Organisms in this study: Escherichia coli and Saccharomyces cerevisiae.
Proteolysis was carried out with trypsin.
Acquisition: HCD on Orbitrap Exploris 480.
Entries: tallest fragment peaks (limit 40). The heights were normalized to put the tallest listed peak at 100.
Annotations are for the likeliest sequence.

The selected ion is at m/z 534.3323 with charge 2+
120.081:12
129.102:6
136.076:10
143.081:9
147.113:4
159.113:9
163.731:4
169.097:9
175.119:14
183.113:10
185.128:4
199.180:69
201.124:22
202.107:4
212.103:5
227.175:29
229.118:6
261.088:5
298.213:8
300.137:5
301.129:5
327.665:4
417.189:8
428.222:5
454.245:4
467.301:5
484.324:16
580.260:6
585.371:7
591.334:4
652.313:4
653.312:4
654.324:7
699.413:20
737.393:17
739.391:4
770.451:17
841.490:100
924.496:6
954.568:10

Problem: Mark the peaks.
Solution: 143.081 int AA, 175.119 y1, 185.128 int IA, 199.180 a2, 227.175 b2, 298.213 b3, 467.301 y4-17, 484.324 y4, 585.371 y5, 699.413 y6, 770.451 y7, 841.490 y8, 954.568 y9

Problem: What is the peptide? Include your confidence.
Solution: IIAANTPVLR (almost certain)

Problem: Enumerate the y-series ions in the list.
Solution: y1, y4, y5, y6, y7, y8 and y9.